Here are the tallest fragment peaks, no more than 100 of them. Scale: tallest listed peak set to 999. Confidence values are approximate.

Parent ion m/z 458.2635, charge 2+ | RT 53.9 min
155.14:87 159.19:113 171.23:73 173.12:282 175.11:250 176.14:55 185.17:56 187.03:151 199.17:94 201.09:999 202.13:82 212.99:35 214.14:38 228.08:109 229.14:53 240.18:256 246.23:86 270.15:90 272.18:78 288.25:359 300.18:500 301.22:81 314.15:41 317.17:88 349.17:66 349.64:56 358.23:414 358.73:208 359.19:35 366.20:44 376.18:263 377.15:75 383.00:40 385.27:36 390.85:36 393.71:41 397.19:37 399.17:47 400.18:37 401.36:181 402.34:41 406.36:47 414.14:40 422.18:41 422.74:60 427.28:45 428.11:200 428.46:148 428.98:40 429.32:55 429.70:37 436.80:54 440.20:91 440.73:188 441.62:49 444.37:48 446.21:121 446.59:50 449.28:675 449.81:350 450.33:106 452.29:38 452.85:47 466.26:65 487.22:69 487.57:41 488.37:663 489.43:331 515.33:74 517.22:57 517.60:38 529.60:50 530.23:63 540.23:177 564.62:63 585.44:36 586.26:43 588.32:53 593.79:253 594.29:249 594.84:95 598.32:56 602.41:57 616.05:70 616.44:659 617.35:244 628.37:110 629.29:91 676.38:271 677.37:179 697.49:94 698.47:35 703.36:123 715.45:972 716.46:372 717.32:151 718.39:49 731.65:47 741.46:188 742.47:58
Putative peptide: AEVQSLLR (0.99)
PTMs: none; Chemical formula: C39H70N12O13; Theoretical neutral mass: 914.5185 Da; Species: Prymnesium parvum; Neutral mass: 914.512 Da
Peak annotations:
m/z 173.12: a2+
m/z 175.11: y1+
m/z 201.09: b2+
m/z 272.18: a3+
m/z 288.25: y2+
m/z 300.18: b3+
m/z 358.23: y6++
m/z 401.36: y3+
m/z 402.34: y3+ isotope
m/z 449.28: precursor-H2O++
m/z 488.37: y4+
m/z 515.33: b5+
m/z 616.44: y5+
m/z 617.35: y5+ isotope
m/z 628.37: b6+
m/z 697.49: y6-H2O+
m/z 715.45: y6+
m/z 716.46: y6+ isotope
m/z 741.46: b7+
m/z 742.47: b7+ isotope

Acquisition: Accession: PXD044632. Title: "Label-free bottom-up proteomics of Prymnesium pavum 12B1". The sample was prepared from Prymnesium parvum. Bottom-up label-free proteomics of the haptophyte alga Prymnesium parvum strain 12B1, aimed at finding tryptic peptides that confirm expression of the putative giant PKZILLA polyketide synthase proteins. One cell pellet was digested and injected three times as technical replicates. Proteins were subjected to digestion with trypsin. The instrument in this experiment was Orbitrap Fusion; ions were fragmented by CID. Low-resolution MS/MS; allow 0.5 m/z on fragment masses.